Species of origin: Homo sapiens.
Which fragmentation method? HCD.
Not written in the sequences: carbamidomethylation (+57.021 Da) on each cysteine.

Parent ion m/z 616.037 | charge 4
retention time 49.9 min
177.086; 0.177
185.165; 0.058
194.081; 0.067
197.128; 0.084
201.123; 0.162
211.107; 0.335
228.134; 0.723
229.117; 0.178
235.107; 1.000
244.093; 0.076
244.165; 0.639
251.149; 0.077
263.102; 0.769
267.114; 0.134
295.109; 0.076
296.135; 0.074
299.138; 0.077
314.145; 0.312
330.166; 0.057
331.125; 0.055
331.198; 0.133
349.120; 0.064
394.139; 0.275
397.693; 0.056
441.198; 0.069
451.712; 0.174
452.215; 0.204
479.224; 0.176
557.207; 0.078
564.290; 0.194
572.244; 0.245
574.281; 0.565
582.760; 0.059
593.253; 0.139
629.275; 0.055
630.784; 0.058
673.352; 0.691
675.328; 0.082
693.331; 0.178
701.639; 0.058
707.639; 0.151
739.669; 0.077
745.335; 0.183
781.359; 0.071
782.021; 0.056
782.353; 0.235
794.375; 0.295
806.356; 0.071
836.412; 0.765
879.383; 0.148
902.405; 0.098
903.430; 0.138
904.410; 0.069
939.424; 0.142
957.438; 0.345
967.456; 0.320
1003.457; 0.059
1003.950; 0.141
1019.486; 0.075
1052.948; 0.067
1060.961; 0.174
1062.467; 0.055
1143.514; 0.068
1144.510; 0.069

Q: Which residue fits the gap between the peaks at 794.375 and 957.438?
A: The observed gap, 163.063, agrees with the residue mass of tyrosine (Y), 163.063.

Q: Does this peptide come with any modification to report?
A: No, none.

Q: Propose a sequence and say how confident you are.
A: VQIDTFKENENGEYTEHLHSA
How sure: 99%

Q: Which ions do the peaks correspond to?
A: 177.09 = y2 | 211.11 = b2-NH3 | 228.13 = b2 | 296.14 = y3-H2O | 314.15 = y3 | 330.17 = int IDT | 397.69 = y7^2 | 479.22 = y8^2 | 564.29 = y5 | 629.28 = y11^2 | 675.33 = y6-H2O | 693.33 = y6 | 707.64 = y18^3 | 745.34 = y19^3 | 794.38 = y7 | 879.38 = y15^2 | 939.42 = y8-H2O | 957.44 = y8 | 1003.46 = y17^2 | 1060.96 = y18^2 | 1143.51 = y10 | 1144.51 = y10 M+1

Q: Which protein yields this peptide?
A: Alpha-globin transcription factor CP2 (TFCP2, Q12800), residues 211 to 231.

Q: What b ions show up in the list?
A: b2.

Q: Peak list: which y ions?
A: y2, y3, y5, y6, y7, y8, y10, y11, y15, y17, y18 and y19.

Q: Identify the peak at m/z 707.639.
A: The annotation at m/z 707.639 is y18^3, which stands for the last 18 residues (DTFKENENGEYTEHLHSA), charge 3+.